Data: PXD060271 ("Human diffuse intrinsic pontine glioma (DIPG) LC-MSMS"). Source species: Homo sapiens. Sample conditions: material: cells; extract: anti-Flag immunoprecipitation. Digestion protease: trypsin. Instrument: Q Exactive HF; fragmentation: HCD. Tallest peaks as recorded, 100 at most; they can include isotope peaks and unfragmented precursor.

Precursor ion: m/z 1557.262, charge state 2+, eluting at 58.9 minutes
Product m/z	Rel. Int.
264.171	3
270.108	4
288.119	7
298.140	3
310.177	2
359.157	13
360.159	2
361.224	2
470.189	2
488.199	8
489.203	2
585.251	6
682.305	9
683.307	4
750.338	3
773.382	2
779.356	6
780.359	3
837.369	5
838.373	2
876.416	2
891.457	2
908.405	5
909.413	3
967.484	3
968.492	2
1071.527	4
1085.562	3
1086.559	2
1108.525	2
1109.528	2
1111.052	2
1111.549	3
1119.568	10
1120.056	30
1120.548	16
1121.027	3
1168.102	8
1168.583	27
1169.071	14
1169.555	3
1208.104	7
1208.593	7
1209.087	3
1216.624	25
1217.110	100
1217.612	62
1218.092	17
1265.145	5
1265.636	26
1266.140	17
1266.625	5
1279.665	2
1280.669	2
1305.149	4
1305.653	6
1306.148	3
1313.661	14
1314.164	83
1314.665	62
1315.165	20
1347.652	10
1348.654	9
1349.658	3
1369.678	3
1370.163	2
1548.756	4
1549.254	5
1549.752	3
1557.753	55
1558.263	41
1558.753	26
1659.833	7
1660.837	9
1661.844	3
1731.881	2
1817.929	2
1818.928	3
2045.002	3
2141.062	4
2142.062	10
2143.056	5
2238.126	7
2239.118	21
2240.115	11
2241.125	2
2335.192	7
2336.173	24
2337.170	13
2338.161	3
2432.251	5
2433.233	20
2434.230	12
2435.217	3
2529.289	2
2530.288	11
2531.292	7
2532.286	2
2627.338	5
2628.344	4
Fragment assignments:
| m/z | ion |
|---|---|
| 750.34 | y8 |
| 837.37 | y9 |
| 908.41 | y10 |
| 1108.53 | y12 |
| 1347.65 | y15 |
| 1659.83 | y18 |
| 1817.93 | y20 |
| 2141.06 | y23 |
| 2238.13 | y24 |
| 1119.57 | y24^2 |
| 2335.19 | y25 |
| 1168.10 | y25^2 |
| 2432.25 | y26 |
| 1216.62 | y26^2 |
| 2529.29 | y27 |
| 1265.15 | y27^2 |
| 1313.66 | y28^2 |
| 288.12 | b3 |
| 359.16 | b4 |
| 488.20 | b5 |
| 585.25 | b6 |
| 682.31 | b7 |
| 779.36 | b8 |
| 876.42 | b9 |
| 773.38 | y17-17^2 |
| 1111.05 | y24-17^2 |
| 1208.10 | y26-17^2 |
| 1305.15 | y28-17^2 |
| 1369.68 | y29-17^2 |
| 270.11 | b3-18 |
| 470.19 | b5-18 |
| 1548.76 | parent-17^2 |
| 298.14 | int(AEP) |
| 360.16 | b4 13C |
| 489.20 | b5 13C |
| 683.31 | b7 13C |
| 780.36 | b8 13C |
| 838.37 | y9 13C |
| 909.41 | y10 13C |
| 1109.53 | y12 13C |
| 1111.55 | y24-17^2 13C |
| 1305.65 | y28-17^2 13C |
| 1306.15 | y28-17^2 13C2 |
| 1348.65 | y15 13C |
| 1349.66 | y15 13C2 |
| 1549.25 | parent-17^2 13C |
| 1549.75 | parent-17^2 13C2 |
| 1660.84 | y18 13C |
| 1661.84 | y18 13C2 |
| 1818.93 | y20 13C |
| 2142.06 | y23 13C |
| 2143.06 | y23 13C2 |
Sequence: [Acetyl]-SSAAEPPPPPPPESAPSKPAASIASGGSNSSNK
How sure: 99%
Modifications: acetylation on the N-terminus | Molecular formula: C132H209N37O50 | Calculated monoisotopic mass: 3112.4949 Da